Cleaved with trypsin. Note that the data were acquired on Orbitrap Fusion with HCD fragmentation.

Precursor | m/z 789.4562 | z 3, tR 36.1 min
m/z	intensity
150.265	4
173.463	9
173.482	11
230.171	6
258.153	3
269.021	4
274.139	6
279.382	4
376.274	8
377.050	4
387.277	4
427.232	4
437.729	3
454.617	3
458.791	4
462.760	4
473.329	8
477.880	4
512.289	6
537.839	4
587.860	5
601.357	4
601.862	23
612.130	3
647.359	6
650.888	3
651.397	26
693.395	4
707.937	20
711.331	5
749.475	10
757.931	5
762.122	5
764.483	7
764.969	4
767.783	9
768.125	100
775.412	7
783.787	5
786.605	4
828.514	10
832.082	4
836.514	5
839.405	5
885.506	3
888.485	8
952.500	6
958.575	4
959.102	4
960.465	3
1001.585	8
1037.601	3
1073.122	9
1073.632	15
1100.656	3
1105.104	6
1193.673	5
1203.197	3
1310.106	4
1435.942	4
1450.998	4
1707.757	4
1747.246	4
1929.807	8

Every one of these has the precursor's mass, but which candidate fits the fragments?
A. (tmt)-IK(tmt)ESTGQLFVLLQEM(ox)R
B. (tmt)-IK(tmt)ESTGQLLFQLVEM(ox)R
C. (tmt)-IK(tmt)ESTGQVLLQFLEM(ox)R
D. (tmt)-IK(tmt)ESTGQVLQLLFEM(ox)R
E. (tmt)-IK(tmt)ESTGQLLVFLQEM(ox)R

Selected: C, (tmt)-IK(tmt)ESTGQVLLQFLEM(ox)R.

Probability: 99%
Interpreted peaks:
| m/z | ion |
|---|---|
| 839.41 | y6 |
| 952.50 | y7 |
| 458.79 | b4++ |
| 537.84 | b6++ |
| 601.86 | b7++ |
| 651.40 | b8++ |
| 707.94 | b9++ |
| 764.48 | b10++ |
| 828.51 | b11++ |
| 958.58 | b13++ |
| 775.41 | y6-CH4SO |
| 1001.59 | y8-CH4SO |
| 1100.66 | y9-CH4SO |
| 768.13 | p-CH4SO+++ |
| 783.79 | p-NH3+++ |
| 230.17 | whole tag |